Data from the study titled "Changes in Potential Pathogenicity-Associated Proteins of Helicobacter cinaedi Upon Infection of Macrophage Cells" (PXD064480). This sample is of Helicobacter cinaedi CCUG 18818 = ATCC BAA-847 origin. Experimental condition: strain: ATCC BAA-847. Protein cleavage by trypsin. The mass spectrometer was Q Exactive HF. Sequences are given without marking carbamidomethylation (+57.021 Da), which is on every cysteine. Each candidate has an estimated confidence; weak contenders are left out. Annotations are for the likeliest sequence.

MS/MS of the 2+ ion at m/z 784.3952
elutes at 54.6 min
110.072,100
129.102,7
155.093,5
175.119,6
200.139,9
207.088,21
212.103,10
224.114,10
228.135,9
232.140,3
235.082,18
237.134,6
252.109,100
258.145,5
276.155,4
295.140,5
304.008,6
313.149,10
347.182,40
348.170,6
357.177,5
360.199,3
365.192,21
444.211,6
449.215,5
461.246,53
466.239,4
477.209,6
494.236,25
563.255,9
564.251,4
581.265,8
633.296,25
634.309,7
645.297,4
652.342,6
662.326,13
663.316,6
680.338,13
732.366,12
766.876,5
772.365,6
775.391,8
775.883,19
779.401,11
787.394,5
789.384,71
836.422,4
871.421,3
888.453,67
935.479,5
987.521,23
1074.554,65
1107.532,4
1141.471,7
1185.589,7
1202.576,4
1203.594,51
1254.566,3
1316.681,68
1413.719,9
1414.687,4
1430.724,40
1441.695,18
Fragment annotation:
  110.072 immonium H
  175.119 y1
  200.139 NL-CO internal
  224.114 a2
  228.135 NL internal
  232.140 y2
  235.082 b2-NH3
  252.109 b2
  347.182 b3-H2O
  348.170 b3-NH3
  357.177 NLE internal
  360.199 y3
  365.192 b3
  444.211 NLES internal
  461.246 y4
  466.239 a4
  477.209 b4-NH3
  494.236 b4
  563.255 b5-H2O
  581.265 b5
  633.296 y6
  652.342 a6
  662.326 b6-H2O
  663.316 b6-NH3
  680.338 b6
  732.366 y7
  772.365 y8-NH3
  775.391 precursor-H2O 2+
  775.883 precursor-NH3 2+
  779.401 b7
  789.384 y8
  836.422 b8
  871.421 y9-NH3
  888.453 y9
  987.521 y10
  1074.554 y11
  1107.532 b11
  1185.589 y12-H2O
  1203.594 y12
  1316.681 y13
  1430.724 y14
Ranked matches: {"HNLESVVGVGDTQGR": "99%"}
Calculated monoisotopic mass: 1566.7750 Da
Precursor mass error: +0.5 ppm
Share of listed intensity explained: 86%
Bond coverage: 13 of 14
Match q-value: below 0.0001
Organism: Helicobacter cinaedi
Measured neutral mass: 1566.776 Da
Order not fixed by the main ion series: G10-D11